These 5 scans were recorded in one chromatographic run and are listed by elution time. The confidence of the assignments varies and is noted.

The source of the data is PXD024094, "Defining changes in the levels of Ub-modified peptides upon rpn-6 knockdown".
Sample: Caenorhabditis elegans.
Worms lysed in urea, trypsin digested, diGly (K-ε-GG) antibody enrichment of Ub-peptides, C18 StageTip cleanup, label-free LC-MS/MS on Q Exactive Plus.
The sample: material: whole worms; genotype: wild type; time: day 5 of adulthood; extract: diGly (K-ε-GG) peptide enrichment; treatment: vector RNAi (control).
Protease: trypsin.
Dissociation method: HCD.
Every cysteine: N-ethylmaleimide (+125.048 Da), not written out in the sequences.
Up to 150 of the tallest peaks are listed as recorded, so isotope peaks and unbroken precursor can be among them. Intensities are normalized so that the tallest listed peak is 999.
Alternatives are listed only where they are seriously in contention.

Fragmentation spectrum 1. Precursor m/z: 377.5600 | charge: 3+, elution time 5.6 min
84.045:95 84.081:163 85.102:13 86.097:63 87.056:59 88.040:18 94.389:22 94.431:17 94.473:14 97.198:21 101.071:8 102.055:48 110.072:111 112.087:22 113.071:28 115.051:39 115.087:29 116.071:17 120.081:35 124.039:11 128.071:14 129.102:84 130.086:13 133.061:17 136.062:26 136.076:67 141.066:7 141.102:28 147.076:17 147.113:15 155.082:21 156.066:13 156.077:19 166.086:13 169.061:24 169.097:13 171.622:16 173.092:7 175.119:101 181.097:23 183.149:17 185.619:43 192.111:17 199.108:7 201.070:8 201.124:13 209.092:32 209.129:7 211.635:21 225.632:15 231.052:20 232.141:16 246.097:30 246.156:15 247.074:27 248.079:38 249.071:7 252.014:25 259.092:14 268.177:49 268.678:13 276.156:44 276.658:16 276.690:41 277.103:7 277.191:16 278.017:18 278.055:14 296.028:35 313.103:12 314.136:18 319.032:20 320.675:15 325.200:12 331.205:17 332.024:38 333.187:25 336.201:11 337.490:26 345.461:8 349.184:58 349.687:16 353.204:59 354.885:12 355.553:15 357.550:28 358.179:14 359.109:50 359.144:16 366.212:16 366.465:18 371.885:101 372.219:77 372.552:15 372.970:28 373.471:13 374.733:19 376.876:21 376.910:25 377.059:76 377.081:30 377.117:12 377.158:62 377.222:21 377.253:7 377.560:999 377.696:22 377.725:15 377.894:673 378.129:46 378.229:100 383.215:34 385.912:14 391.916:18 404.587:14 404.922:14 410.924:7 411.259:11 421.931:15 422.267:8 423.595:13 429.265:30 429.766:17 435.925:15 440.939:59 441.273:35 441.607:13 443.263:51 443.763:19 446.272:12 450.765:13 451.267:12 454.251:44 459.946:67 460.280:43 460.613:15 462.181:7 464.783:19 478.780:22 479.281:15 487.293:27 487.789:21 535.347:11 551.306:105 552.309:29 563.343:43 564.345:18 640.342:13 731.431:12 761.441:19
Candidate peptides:
1. GRRPLPAHAR (85%)
Taxon: Caenorhabditis elegans
Ion assignments:
mz,ion
175.119,y1+
246.156,y2+
383.215,y3+
192.111,y3++
454.251,y4+
551.306,y5+
276.156,y5++
761.441,y7+
185.619,b3++
374.733,b7++
443.263,b8++
478.780,b9++
450.765,y8-NH3++
353.204,b3-NH3+
225.632,b4-NH3++
563.343,b5-NH3+
731.431,b7-NH3+
371.885,prec-NH3+++
377.560,prec+++
86.097,immonium L/I
110.072,immonium H
112.087,immonium R-NH3
276.658,y5++ 13C
372.219,prec-NH3+++ 13C
372.552,prec-NH3+++ 13C2
377.894,prec+++ 13C
378.229,prec+++ 13C2
443.763,b8++ 13C
451.267,y8-NH3++ 13C
479.281,b9++ 13C
552.309,y5+ 13C
564.345,b5-NH3+ 13C

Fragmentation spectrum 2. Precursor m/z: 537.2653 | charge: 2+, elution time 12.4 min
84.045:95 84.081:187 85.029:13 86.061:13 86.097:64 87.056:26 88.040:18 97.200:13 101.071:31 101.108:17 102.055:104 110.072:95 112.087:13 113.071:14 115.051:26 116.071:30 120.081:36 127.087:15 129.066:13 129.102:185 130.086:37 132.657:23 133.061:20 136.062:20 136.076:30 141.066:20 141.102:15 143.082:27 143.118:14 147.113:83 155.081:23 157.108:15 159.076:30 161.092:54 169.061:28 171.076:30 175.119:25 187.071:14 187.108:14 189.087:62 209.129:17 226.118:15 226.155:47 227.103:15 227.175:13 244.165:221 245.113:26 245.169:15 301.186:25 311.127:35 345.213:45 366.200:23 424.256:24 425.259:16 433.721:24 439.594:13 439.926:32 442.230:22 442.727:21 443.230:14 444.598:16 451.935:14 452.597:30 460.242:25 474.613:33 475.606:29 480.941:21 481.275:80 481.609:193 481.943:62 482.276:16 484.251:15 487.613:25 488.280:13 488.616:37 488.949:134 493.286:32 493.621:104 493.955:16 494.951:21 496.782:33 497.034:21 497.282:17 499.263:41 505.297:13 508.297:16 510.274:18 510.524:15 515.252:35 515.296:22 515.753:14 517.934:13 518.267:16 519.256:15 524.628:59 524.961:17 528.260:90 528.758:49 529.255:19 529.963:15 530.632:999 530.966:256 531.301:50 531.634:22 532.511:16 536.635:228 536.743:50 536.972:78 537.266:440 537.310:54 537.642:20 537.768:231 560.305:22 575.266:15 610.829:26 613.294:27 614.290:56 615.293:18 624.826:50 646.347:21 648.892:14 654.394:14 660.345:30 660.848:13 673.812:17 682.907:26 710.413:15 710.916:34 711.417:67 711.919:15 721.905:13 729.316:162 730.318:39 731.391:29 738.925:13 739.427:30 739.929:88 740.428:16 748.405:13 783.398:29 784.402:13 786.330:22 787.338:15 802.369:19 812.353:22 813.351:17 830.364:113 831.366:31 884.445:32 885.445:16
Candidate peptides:
1. RINDDDTPK (85%)
Taxon: Caenorhabditis elegans
Ion assignments:
mz,ion
147.113,y1+
244.165,y2+
345.213,y3+
460.242,y4+
575.266,y5+
499.263,b4+
614.290,b5+
729.316,b6+
830.364,b7+
129.102,y1-H2O+
130.086,y1-NH3+
226.155,y2-H2O+
442.230,y4-H2O+
786.330,y7-H2O+
812.353,b7-H2O+
802.369,a7+
528.260,prec-H2O++
537.266,prec++
84.081,immonium K-NH3
86.097,immonium L/I
87.056,immonium N
88.040,immonium D
101.108,immonium K
112.087,immonium R-NH3
245.169,y2+ 13C
443.230,y4-H2O+ 13C
528.758,prec-H2O++ 13C
529.255,prec-H2O++ 13C2
537.768,prec++ 13C
615.293,b5+ 13C
730.318,b6+ 13C
787.338,y7-H2O+ 13C
813.351,b7-H2O+ 13C
831.366,b7+ 13C

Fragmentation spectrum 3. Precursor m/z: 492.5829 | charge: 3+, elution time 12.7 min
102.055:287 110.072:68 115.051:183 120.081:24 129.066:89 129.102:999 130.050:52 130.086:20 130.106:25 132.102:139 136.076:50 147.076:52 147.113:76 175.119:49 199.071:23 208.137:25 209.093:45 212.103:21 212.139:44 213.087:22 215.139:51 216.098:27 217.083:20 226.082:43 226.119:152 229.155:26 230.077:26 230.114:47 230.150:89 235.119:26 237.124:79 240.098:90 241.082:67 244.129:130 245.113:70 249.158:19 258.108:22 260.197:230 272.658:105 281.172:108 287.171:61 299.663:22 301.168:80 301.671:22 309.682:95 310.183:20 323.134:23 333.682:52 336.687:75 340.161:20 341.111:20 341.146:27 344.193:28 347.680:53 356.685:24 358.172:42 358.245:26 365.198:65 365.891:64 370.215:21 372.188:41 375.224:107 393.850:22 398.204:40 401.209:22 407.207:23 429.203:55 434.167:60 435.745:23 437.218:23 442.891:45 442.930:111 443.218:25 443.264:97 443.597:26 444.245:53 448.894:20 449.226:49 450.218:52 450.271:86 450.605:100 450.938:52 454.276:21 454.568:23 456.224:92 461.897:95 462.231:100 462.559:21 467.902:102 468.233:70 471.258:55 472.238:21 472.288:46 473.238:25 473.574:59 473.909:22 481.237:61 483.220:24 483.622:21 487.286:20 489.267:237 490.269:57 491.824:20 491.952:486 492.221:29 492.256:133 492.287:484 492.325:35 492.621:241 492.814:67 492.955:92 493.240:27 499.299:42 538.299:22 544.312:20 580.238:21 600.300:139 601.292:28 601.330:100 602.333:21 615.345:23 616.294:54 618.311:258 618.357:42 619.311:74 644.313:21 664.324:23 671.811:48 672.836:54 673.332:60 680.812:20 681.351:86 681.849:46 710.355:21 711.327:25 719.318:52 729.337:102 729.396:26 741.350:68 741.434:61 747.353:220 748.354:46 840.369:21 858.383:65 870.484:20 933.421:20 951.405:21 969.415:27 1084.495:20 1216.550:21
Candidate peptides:
1. KTK(+114.04)EQEENDKL (98%)
Ion assignments:
mz,ion
132.102,y1+
260.197,y2+
375.224,y3+
489.267,y4+
618.311,y5+
747.353,y6+
230.150,b2+
472.288,b3+
601.330,b4+
301.168,b4++
729.396,b5+
365.198,b5++
1216.550,b9+
471.258,y4-H2O+
472.238,y4-NH3+
600.300,y5-H2O+
729.337,y6-H2O+
858.383,y7-NH3+
429.203,y7-H2O++
212.139,b2-H2O+
454.276,b3-H2O+
356.685,b5-NH3++
1084.495,b8-NH3+
358.172,internal NDK
473.238,internal TK(+114.04)E
601.292,internal TK(+114.04)EQ
102.055,immonium E
301.671,b4++ 13C
490.269,y4+ 13C
602.333,b4+ 13C
619.311,y5+ 13C
748.354,y6+ 13C

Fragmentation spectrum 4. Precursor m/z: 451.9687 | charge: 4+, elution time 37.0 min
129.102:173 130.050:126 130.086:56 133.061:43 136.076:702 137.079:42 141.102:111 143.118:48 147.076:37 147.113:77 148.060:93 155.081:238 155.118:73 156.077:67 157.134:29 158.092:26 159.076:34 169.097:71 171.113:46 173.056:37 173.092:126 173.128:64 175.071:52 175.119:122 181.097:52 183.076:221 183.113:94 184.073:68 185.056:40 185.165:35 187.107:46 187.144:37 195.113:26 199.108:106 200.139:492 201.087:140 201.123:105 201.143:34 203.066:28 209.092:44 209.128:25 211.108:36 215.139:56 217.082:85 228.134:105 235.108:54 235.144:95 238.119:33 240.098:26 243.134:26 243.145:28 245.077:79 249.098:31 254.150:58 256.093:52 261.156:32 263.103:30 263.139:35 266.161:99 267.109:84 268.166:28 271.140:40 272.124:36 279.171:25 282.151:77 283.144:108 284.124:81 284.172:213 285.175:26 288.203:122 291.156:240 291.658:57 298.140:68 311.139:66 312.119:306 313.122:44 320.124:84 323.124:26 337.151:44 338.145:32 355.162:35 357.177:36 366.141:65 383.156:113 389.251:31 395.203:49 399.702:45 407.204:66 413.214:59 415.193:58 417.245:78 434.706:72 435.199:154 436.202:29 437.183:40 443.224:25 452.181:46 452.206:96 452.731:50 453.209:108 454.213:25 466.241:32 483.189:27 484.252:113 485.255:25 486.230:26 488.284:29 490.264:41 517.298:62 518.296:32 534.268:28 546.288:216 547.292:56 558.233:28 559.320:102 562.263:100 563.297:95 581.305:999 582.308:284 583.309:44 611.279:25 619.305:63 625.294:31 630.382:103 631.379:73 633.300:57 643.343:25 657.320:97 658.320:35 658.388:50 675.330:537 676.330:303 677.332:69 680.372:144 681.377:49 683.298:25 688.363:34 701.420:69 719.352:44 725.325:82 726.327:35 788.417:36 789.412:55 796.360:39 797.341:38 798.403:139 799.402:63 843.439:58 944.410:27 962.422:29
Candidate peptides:
1. EAEAK(+114.04)GDFYVPAEHK (99%)
Taxon: Caenorhabditis elegans
Ion assignments:
mz,ion
147.113,y1+
284.172,y2+
413.214,y3+
484.252,y4+
581.305,y5+
291.156,y5++
680.372,y6+
843.439,y7+
201.087,b2+
962.422,b8+
129.102,y1-H2O+
130.086,y1-NH3+
266.161,y2-H2O+
395.203,y3-H2O+
466.241,y4-H2O+
563.297,y5-H2O+
282.151,y5-H2O++
183.076,b2-H2O+
312.119,b3-H2O+
383.156,b4-H2O+
625.294,b5-H2O+
683.298,b6-NH3+
797.341,b7-H2O+
944.410,b8-H2O+
173.092,a2+
268.166,internal VPA
272.124,internal AEA
298.140,internal PAE
320.124,internal GDF
338.145,internal AEH
415.193,internal K(+114.04)GD
435.199,internal PAEH
443.224,internal EAK(+114.04)
483.189,internal GDFY
486.230,internal AK(+114.04)GD
562.263,internal K(+114.04)GDF
136.076,immonium Y
137.079,immonium Y 13C
285.175,y2+ 13C
291.658,y5++ 13C
313.122,b3-H2O+ 13C
436.202,internal PAEH 13C
485.255,y4+ 13C
582.308,y5+ 13C
583.309,y5+ 13C2
681.377,y6+ 13C

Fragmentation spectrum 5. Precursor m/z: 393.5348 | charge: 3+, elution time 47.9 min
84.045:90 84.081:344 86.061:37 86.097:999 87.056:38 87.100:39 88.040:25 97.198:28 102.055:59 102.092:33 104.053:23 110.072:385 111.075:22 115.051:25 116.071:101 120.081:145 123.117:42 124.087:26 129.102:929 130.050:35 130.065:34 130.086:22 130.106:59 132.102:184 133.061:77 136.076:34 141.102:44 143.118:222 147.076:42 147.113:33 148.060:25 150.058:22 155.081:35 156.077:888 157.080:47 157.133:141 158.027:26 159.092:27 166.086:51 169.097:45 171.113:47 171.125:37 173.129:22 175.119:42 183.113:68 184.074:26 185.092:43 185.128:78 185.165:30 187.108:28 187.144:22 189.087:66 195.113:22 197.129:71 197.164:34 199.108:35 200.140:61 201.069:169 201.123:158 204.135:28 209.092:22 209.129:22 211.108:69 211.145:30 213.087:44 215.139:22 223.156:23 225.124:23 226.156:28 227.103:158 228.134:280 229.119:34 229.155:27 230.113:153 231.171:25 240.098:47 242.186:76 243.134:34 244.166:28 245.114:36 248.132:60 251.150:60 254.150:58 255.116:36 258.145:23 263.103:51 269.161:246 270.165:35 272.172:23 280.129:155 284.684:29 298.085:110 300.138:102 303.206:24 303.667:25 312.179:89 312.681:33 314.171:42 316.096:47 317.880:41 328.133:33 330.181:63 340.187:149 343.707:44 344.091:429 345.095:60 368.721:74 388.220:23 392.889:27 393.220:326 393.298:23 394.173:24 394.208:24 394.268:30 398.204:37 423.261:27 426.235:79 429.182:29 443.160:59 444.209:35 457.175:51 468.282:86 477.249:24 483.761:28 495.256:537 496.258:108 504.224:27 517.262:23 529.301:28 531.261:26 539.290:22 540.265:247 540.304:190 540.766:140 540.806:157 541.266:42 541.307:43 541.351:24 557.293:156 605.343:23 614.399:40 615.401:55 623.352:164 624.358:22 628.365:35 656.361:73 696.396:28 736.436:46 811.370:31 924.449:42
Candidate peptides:
1. DCVLKYGQK (55%)
Ion assignments:
mz,ion
147.113,y1+
495.256,y4+
248.132,y4++
623.352,y5+
312.179,y5++
736.436,y6+
368.721,y6++
344.091,b2+
443.160,b3+
129.102,y1-H2O+
130.086,y1-NH3+
258.145,y2-NH3+
477.249,y4-H2O+
303.667,y5-NH3++
88.040,a1+
316.096,a2+
84.045,immonium Q-NH3
84.081,immonium K-NH3
86.097,immonium L/I
136.076,immonium Y
87.100,immonium L/I 13C
312.681,y5++ 13C
345.095,b2+ 13C
496.258,y4+ 13C
624.358,y5+ 13C